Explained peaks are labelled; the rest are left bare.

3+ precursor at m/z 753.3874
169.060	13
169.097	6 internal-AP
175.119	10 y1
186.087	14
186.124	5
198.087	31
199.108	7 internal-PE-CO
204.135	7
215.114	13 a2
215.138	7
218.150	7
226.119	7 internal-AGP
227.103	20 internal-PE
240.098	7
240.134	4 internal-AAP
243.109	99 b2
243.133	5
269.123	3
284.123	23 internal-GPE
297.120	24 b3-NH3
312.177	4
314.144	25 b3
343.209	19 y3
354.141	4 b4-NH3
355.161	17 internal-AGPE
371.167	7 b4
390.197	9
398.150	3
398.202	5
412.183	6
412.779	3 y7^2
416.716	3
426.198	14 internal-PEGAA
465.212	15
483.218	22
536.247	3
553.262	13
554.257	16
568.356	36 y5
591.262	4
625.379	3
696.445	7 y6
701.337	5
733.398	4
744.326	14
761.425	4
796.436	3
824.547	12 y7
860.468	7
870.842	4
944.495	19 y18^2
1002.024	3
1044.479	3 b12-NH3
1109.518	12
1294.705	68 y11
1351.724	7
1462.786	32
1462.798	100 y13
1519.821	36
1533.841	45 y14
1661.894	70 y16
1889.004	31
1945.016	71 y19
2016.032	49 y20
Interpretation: (cam)-GQAGPEGAAPAPEEDKKPKPAR
Match confidence: possible, 50%
Measured neutral mass: 2257.140 Da

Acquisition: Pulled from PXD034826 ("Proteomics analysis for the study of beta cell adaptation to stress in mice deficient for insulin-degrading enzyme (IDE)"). Species: Mus musculus. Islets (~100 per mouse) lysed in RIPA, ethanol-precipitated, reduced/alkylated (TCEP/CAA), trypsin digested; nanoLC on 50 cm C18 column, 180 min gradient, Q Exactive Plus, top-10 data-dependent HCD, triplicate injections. Sample conditions: strain: NOD; material: pancreatic islets. The proteins were cleaved with trypsin. The software merged each recognised isotope cluster into one peak at charge 1.